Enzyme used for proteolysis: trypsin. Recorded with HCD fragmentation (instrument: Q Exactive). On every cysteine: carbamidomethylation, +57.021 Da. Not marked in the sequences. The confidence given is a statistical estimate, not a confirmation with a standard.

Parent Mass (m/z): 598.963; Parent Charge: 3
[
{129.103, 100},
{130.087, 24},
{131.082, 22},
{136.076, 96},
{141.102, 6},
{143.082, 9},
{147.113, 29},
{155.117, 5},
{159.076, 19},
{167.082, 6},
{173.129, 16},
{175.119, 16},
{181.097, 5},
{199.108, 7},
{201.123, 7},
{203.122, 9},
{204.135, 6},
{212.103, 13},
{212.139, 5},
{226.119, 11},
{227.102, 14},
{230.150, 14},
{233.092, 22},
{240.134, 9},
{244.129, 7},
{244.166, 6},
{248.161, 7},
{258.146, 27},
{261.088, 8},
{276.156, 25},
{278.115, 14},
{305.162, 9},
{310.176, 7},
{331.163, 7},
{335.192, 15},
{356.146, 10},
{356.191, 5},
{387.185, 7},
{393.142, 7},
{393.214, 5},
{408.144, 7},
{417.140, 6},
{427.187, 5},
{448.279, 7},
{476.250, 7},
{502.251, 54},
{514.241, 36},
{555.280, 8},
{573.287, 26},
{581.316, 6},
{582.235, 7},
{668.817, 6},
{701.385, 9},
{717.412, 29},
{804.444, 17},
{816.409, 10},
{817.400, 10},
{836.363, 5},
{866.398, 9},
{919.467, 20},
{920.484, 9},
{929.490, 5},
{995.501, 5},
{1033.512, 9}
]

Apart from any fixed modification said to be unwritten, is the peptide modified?
Modifications to report: none.

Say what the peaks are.
y1+	147.113
y2+	276.156
y4+	502.251
y5+	573.287
y6+	701.385
y7+	816.409
y8+	929.490
y11++	668.817
b2+	159.076
b4+	331.163
y1-H2O+	129.103
y1-NH3+	130.087
y2-H2O+	258.146
y3-H2O+	387.185
y5-H2O+	555.280
b3-H2O+	212.103
a2+	131.082
int(PE-CO)	199.108
int(TK-H2O)	212.139
int(PE)	227.102
int(TK)	230.150
int(DK)	244.129
int(PEE)	356.146
int(TKY)	393.214
immonium Y	136.076

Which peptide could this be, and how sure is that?
- ASATKYDEIDKAPEEK [99%]

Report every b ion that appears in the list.
b2 and b4.

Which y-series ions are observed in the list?
y1, y2, y4, y5, y6, y7, y8 and y11.